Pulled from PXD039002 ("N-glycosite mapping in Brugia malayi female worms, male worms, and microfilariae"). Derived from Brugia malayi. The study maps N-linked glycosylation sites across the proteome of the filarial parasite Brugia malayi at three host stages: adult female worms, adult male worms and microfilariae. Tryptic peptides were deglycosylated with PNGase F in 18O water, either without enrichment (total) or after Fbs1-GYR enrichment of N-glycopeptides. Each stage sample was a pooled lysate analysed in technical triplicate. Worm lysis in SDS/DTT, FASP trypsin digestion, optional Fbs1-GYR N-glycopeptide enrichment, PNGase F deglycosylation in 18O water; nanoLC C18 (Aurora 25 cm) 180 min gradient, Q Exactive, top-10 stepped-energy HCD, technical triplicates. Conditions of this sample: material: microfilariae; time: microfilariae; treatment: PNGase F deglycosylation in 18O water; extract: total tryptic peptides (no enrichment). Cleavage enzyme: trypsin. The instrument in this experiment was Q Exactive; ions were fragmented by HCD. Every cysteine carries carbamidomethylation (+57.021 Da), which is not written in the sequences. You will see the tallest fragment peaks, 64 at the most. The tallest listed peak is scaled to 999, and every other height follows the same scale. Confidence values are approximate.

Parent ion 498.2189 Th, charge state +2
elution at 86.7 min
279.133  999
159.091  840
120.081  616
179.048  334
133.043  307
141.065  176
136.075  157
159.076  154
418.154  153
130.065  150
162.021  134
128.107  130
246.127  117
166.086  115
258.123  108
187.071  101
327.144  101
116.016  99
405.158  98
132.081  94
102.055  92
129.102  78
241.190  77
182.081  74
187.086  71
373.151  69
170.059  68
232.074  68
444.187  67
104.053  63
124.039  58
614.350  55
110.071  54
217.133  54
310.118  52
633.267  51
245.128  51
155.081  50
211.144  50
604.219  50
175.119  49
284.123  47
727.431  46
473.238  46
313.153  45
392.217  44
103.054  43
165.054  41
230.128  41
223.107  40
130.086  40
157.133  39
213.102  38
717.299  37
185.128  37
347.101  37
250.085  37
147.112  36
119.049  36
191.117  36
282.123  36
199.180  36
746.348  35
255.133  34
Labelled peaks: 179.05 (y1 +C), 250.09 (y2 +A), 405.16 (b3 +CPF), 633.27 (b5 +LD), 746.35 (b6 +I), 232.07 (y2-H2O), 133.04 (a1), 473.24 (internal-PFLD), 120.08 (imm. F)
Proposed peptide: CPFLDIAC
Confidence: probable
Next best: none in contention
Precursor mass error: -2.0 ppm; Bond coverage: 4 of 7; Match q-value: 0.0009; Observed mass: 994.423 Da; Residues whose order the peaks leave open: C1-F3, L4-D5